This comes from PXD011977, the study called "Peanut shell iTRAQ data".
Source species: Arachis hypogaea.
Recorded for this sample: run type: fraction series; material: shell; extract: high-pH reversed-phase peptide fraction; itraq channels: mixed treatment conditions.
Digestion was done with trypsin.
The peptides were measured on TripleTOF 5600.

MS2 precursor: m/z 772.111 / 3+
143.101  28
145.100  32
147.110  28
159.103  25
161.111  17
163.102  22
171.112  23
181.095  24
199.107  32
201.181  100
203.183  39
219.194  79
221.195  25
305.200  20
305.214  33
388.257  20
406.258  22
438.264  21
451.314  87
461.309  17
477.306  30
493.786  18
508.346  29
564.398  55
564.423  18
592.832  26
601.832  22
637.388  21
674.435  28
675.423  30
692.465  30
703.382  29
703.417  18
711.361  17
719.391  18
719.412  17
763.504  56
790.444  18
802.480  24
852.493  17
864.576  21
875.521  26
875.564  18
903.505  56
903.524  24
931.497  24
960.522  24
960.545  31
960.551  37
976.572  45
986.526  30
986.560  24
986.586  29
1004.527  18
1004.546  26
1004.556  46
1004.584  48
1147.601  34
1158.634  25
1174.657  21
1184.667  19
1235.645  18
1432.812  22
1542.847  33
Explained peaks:
451.314  y1 +K(+304.21)
564.398  y2 +L
692.465  y3 +Q
763.504  y4 +A
461.309  b1 +(+304.21)-R
719.391  b3 +EE
790.444  b4 +A
903.524  b5 +L
1004.556  b6 +T
601.832  b8^2 +PT
675.423  y3-17
986.560  b6-18
493.786  b6-18^2
1184.667  b8-18
592.832  b8-18^2
875.521  a5
Ranking:
#1 (+304.21)-REEALTPTFTTAQLK(+304.21)	confident
Mods: an iTRAQ 8-plex tag on the N-terminus and an iTRAQ 8-plex tag on K15
Calculated monoisotopic mass: 2313.3154 Da
Matched intensity: 27%
Backbone bonds with an ion: 10 of 14
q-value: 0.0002
Precursor neutral mass: 2313.311 Da
Order not shown by the fragments: P7-T8, F9-T11